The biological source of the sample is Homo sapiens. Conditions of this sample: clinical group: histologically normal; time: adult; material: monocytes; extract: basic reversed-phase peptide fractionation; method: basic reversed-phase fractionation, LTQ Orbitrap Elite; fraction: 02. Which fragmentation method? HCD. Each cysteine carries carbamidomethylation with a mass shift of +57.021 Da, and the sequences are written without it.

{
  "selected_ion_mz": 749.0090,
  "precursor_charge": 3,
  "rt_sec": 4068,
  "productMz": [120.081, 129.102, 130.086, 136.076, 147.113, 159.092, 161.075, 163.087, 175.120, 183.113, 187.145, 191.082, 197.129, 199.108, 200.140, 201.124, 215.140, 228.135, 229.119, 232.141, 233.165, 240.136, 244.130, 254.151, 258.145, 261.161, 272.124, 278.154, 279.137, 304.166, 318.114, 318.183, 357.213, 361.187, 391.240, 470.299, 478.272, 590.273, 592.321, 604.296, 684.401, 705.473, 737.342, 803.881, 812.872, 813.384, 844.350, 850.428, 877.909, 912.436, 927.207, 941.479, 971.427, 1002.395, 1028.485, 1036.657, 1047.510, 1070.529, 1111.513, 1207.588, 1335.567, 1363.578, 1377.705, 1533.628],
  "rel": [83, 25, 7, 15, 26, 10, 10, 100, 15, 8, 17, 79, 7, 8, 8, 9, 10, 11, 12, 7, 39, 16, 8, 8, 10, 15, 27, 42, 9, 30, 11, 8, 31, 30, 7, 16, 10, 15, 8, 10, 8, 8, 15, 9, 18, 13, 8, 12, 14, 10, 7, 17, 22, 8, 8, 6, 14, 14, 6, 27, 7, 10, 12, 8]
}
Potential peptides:
1. [+43.0058]-FLGMESCGIHETTFNSIMK	high
Modified residues: carbamylation on the N-terminus; Formula: C96H149N25O31S3; Calculated mass: 2244.0013 Da; Explained intensity: 55%; Measured neutral mass: 2244.005 Da; Residues the ladder does not order: M4-E5, S6-C7, G8-I9, T12-F14
Annotation: imm F = 120.081 | y1-H2O = 129.102 | y1-NH3 = 130.086 | y1 = 147.113 | a1 = 163.087 | internal-SI-H2O = 183.113 | b1 = 191.082 | internal-SI = 201.124 | y2 = 278.154 | b2 = 304.166 | internal-GME = 318.114 | b3 = 361.187 | y3 = 391.240 | y4 = 478.272 | y5 = 592.321 | y10(2+) = 604.296 | y14-H2O(2+) = 803.881 | y14(2+) = 812.872 | y8 = 941.479 | y17(2+) = 971.427 | y9 = 1070.529 | y10 = 1207.588 | y12 = 1377.705